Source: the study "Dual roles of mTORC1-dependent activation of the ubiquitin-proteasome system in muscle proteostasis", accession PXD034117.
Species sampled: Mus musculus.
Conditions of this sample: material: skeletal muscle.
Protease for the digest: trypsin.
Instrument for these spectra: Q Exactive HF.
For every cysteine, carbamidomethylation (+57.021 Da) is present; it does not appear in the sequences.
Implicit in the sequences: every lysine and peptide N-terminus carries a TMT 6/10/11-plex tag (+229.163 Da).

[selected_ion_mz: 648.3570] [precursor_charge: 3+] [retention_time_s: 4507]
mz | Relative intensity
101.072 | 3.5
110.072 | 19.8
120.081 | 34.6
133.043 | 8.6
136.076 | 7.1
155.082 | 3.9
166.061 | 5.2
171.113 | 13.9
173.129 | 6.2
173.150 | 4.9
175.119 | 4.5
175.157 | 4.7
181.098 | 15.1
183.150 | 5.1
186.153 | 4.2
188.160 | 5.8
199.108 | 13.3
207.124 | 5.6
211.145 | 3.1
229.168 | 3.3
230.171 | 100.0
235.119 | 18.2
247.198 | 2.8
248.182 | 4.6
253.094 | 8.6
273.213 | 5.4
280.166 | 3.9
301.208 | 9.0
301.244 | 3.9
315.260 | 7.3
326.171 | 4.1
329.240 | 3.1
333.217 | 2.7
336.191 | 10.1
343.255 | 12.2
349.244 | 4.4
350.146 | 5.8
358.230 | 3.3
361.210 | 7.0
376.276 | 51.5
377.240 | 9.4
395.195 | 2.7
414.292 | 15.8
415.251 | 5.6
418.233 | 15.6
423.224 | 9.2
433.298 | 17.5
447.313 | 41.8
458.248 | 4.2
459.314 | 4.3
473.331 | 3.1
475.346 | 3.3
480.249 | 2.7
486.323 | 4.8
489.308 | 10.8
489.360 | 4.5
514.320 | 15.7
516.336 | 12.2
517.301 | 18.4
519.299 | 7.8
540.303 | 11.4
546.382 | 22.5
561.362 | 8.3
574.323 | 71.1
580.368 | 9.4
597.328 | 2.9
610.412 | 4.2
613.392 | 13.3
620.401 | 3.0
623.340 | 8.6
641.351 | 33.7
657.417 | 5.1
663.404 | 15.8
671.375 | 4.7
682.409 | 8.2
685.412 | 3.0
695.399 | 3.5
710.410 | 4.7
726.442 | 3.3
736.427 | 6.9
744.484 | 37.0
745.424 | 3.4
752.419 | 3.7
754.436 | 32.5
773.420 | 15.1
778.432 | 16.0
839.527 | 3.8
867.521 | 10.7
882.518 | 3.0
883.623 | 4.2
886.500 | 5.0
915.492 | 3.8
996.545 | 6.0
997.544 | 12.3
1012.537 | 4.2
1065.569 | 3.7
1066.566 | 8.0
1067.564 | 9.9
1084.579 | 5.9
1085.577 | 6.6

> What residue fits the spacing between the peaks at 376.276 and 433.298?
The difference is 57.022, which corresponds to glycine (G), residue mass 57.021.

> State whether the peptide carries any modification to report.
No, none.

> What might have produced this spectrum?
QGVVCIFGTGDFGK
Match probability: 99%

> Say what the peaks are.
- y(1) +K, 376.276
- y(2) +G, 433.298
- y(3) +F, 580.368
- y(4) +D, 695.399
- y(5) +G, 752.419
- b(1) +Q, 358.230
- b(2) +G, 415.251
- b(3) +V, 514.320
- b(4) +V, 613.392
- b(5) +C, 773.420
- b(6) +I, 886.500
- y(6)-18(2+), 418.233
- a(3), 486.323
- a(5), 745.424
- immonium Q, 101.072
- immonium F, 120.081
- immonium C(cam), 133.043
- cleaved tag, 230.171
Probable second peptide in the scan: MGVGPPLDSIPTVAK (3+), giving y(2) 447.313, b(3) 517.301, y(3) 546.382, b(4) 574.323, b(5) 671.375, y(5) 744.484, b(8) 996.545